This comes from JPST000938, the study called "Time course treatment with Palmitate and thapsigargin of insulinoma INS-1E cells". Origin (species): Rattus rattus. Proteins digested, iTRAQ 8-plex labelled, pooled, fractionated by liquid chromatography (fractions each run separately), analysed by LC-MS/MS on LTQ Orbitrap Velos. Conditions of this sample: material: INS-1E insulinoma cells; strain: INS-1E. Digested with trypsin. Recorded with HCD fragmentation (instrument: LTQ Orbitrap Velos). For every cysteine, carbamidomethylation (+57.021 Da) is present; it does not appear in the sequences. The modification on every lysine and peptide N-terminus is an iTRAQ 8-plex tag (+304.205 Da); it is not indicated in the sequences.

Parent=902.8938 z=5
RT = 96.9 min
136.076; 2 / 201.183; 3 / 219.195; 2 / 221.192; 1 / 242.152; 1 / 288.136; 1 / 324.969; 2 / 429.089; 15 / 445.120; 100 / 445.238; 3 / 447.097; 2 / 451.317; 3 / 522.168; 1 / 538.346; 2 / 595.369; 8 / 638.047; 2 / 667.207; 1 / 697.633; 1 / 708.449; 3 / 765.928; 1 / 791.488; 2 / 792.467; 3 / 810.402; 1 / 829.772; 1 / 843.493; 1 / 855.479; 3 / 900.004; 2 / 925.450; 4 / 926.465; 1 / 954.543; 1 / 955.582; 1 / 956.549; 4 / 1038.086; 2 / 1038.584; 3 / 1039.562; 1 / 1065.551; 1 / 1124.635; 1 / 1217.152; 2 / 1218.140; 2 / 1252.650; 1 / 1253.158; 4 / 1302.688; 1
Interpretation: QDVYDLLKTNLYQDDAVTGEAAGLALGLVM(ox)LGSK
Estimated confidence: probable
Modifications: oxidation on M30 | Molecular formula: C179[13C]21H329N48[15N]3O63S | Calculated mass: 4509.4445 Da | Precursor error: -2.6 ppm | Explained intensity: 26% | Bonds covered: 15 of 33 | From protein: 26S proteasome non-ATPase regulatory subunit 1 (Psmd1, O88761) | Precursor neutral mass: 4509.433 Da
Explained peaks:
136.076; 2 [imm. Y] / 201.183; 3 [?] / 219.195; 2 [?] / 221.192; 1 [?] / 242.152; 1 [internal AGL] / 288.136; 1 [?] / 324.969; 2 [?] / 429.089; 15 [?] / 445.120; 100 [?] / 445.238; 3 [?] / 447.097; 2 [?] / 451.317; 3 [y1] / 522.168; 1 [?] / 538.346; 2 [y2] / 595.369; 8 [y3] / 638.047; 2 [?] / 667.207; 1 [?] / 697.633; 1 [?] / 708.449; 3 [y4] / 765.928; 1 [?] / 791.488; 2 [y5-CH4SO] / 792.467; 3 [b8 2+] / 810.402; 1 [b4] / 829.772; 1 [?] / 843.493; 1 [?] / 855.479; 3 [y5] / 900.004; 2 [b10 2+] / 925.450; 4 [b5] / 926.465; 1 [b5 13C] / 954.543; 1 [y6] / 955.582; 1 [?] / 956.549; 4 [b11 2+] / 1038.086; 2 [b12 2+] / 1038.584; 3 [b12 2+ 13C] / 1039.562; 1 [y19 2+] / 1065.551; 1 [?] / 1124.635; 1 [y8] / 1217.152; 2 [b15 2+] / 1218.140; 2 [?] / 1252.650; 1 [b16 2+] / 1253.158; 4 [?] / 1302.688; 1 [?]